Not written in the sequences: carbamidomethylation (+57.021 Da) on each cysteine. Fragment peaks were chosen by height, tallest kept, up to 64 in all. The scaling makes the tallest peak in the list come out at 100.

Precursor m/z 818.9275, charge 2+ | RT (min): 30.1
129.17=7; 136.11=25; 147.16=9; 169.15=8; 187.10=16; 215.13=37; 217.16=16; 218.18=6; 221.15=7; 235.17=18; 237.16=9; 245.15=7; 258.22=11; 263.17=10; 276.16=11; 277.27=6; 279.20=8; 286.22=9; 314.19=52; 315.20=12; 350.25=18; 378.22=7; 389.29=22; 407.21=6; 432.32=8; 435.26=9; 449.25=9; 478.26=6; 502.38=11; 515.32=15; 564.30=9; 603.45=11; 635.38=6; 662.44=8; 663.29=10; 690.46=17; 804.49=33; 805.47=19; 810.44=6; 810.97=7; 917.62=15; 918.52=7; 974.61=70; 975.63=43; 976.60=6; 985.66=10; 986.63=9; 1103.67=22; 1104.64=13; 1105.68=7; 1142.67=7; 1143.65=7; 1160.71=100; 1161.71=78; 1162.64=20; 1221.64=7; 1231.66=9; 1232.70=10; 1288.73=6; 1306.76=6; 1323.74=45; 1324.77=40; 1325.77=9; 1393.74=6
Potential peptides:
- VDVYGEGLNSTLLEK (confidence 0.99)
Modified residues: none
Calculated monoisotopic mass: 1635.8356 Da
Precursor error: +3.0 ppm
Intensity explained: 72%
Cleavages seen: 13 of 14
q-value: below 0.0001
Protein: Pre-mRNA processing ribonucleoprotein, binding domain protein (Nmar_1391, A9A3M5)
Protein positions: 342-356
Neutral mass: 1635.840 Da
Peak identities: 1160.71 is y11 | 1161.71 is y11+i | 974.61 is y9 | 314.19 is b3 | 1323.74 is y12 | 975.63 is y9+i | 1324.77 is y12+i | 215.13 is b2 | 804.49 is y7 | 136.11 is Imm-Y | 1103.67 is y10 | 389.29 is y3 | 805.47 is y7+i | 690.46 is y6 | 187.10 is a2 | 917.62 is y8 | 1104.64 is y10+i | 603.45 is y5 | 276.16 is y2 | 502.38 is y4 | 258.22 is y2-H2O | 663.29 is b6 | 147.16 is y1 | 286.22 is a3 | 1231.66 is b12-NH3 | 449.25 is a4 | 662.44 is y12^2 | 918.52 is y8+i | 1142.67 is y11-H2O | 129.17 is y1-H2O | 635.38 is a6 | 1306.76 is y12-NH3

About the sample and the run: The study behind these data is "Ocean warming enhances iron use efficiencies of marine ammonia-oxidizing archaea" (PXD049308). The analysed material came from Nitrosopumilus maritimus SCM1. Protease: trypsin. Analysis was carried out on Orbitrap Fusion. Expect fragment mass errors of up to 0.5 m/z.